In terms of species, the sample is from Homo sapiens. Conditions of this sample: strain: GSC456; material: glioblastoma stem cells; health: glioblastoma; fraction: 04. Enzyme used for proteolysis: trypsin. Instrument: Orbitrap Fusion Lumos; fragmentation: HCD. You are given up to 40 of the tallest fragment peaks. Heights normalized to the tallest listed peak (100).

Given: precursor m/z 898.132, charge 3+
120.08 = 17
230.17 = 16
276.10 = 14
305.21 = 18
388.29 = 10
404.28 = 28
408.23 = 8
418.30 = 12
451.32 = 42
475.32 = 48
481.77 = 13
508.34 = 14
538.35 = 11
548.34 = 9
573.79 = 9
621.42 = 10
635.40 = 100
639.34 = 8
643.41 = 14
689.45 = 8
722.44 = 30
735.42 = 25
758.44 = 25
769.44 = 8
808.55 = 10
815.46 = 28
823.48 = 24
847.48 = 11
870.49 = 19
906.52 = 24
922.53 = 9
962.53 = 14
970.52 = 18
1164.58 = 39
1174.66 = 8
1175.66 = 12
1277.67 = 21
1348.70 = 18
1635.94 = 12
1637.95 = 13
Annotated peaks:
* 635.40 = y3
* 475.32 = b2
* 451.32 = y1
* 1164.58 = b9
* 722.44 = y4
* 404.28 = b1
* 815.46 = b6
* 758.44 = b5
* 906.52 = y6-CH4SO
* 823.48 = y5
* 1277.67 = b10
* 305.21 = tag ion
* 1348.70 = b11
* 970.52 = y6
* 120.08 = immonium F
* 962.53 = b7
* 276.10 = internal-M[Oxidation]Q
* 643.41 = b4
* 538.35 = y2
Best match: [TMTpro]-VAPADGFSDLAM[Oxidation]QVM[Oxidation]TSPSK[TMTpro]
Confidence in the match: very high
Other candidates: nothing close
Modified residues: a TMTpro tag on the N-terminus, oxidation on M12, oxidation on M15 and a TMTpro tag on K20
Share of listed intensity explained: 68%
Cleavages seen: 15 of 19
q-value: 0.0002
Organism: Homo sapiens
Measured neutral mass: 2691.374 Da